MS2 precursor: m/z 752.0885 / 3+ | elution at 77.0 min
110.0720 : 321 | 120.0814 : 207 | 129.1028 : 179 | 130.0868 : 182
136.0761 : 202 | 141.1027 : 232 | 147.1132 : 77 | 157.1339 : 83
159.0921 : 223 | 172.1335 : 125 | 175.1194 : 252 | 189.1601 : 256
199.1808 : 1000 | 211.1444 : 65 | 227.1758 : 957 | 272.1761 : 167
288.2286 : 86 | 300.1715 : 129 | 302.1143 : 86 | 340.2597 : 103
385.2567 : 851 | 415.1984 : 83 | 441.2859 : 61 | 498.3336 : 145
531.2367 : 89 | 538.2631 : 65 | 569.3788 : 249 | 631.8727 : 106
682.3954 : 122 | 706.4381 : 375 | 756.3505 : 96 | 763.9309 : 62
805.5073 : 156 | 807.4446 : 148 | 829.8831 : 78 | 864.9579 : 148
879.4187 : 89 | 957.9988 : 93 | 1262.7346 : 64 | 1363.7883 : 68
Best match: LIIWDSYTTNK(gg)VHAIPLR
Estimated confidence: probable
Modified residues: a diglycine remnant of ubiquitin on K11
Molecular formula: C104H164N28O28
Calculated mass: 2253.2270 Da
Mass error: +7.4 ppm
Precursor neutral mass: 2253.244 Da
Order not shown by the fragments: T9-K11, A14-I15, P16-L17
Fragment assignments:
- imm(H), 110.07
- imm(Y), 136.08
- imm(W), 159.09
- y_1, 175.12
- a_2, 199.18
- IP internal, 211.14
- b_2, 227.18
- IW-CO internal, 272.18
- IW internal, 300.17
- WD internal, 302.11
- b_3, 340.26
- y_3, 385.26
- IWD internal, 415.20
- y_5, 569.38
- y_10++, 631.87
- y_11++, 682.40
- y_6, 706.44
- y_12++, 763.93
- y_7, 805.51
- y_13++, 807.44
- y_14++, 864.96
- y_15++, 958.00
- y_10, 1262.73
- y_11, 1363.79

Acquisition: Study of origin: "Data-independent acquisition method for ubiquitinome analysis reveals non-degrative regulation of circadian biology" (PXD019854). The sample was prepared from Homo sapiens. Recorded for this sample: strain: U2OS; material: cells; treatment: MG132 (proteasome inhibitor); dose: 10 µM; time: 4 h; medium: DMEM with 10% fetal bovine serum; extract: diGly (K-ε-GG) antibody enrichment; fraction: pool P1. Proteins were proteolysed with trypsin. The mass spectrometer used was Q Exactive, with HCD as the fragmentation method.